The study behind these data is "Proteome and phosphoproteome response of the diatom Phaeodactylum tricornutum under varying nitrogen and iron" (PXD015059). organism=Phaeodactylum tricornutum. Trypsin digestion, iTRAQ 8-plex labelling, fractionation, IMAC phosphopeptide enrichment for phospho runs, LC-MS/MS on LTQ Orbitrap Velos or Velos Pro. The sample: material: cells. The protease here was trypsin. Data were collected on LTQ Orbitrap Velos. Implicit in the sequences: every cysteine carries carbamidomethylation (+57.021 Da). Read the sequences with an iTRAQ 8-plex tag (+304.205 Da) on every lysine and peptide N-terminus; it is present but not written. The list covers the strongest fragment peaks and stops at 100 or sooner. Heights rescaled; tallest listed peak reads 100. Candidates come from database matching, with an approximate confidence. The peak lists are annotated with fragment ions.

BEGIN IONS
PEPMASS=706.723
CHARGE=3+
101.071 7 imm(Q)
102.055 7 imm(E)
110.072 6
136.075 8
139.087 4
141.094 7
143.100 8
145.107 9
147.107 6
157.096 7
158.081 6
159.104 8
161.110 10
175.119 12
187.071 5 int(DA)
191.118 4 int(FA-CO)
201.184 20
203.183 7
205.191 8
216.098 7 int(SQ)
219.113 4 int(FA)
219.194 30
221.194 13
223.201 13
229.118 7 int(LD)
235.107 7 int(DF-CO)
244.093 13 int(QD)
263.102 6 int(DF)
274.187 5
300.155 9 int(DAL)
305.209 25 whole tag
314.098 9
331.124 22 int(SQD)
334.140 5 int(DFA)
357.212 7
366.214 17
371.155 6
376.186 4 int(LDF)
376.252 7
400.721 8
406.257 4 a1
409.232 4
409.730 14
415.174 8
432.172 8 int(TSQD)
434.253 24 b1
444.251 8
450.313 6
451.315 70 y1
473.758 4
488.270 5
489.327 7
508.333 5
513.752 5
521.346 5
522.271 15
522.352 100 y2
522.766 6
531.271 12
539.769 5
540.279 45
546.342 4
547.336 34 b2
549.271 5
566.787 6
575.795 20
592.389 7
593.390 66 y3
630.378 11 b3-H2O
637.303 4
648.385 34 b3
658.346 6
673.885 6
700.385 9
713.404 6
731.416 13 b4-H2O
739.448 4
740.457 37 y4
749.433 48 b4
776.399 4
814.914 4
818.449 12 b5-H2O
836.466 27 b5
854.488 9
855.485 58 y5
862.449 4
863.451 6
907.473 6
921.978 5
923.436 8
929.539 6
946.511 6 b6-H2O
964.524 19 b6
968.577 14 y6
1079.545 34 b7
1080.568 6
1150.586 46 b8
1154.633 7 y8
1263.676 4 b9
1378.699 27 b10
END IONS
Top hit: ELTTSQDALDFAAK
ID confidence: 99%
Calculated mass: 2117.1466 Da
Cleavages seen: 13 of 13